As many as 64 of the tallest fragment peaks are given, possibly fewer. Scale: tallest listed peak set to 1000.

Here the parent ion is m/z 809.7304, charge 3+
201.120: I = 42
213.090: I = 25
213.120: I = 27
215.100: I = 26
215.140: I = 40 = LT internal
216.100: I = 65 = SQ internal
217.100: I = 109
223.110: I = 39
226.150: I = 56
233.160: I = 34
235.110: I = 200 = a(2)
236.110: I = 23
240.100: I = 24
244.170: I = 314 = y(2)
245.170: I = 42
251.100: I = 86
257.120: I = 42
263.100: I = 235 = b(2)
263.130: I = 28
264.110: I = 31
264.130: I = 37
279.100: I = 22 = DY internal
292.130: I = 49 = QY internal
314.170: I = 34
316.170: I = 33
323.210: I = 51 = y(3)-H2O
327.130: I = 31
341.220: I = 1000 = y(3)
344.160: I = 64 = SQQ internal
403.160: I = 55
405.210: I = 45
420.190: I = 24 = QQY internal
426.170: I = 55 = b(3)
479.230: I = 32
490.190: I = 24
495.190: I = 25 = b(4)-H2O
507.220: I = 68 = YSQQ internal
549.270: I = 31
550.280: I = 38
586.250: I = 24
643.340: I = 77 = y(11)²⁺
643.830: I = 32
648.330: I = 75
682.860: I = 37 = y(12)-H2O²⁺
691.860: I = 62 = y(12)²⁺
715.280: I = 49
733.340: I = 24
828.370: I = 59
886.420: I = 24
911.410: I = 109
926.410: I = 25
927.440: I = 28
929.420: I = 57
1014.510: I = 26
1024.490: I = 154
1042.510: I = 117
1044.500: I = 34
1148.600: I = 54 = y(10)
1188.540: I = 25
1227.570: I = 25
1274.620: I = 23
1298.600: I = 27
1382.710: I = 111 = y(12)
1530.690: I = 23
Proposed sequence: FDYSQQYIPHGYMELTIPPK
How sure: strong
Formula: C114H163N25O32S; Precursor mass error: +3.2 ppm; Share of listed intensity explained: 57%; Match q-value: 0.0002; From protein: Kynurenine 3-monooxygenase (Kmo, O88867); Position in protein: 183-202; Protein's organism: Rattus norvegicus; Order taken from the database: F1-D2, S4-I8, G11-I17, P19-K20

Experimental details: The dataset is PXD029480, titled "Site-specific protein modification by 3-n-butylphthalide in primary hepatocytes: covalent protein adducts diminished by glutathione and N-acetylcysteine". This sample is of Rattus norvegicus origin. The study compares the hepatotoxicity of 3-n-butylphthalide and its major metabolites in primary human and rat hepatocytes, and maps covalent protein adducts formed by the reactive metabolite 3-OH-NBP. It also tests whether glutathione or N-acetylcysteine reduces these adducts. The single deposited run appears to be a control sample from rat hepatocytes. Cleaved with trypsin. The mass spectrometer was Q Exactive HF-X.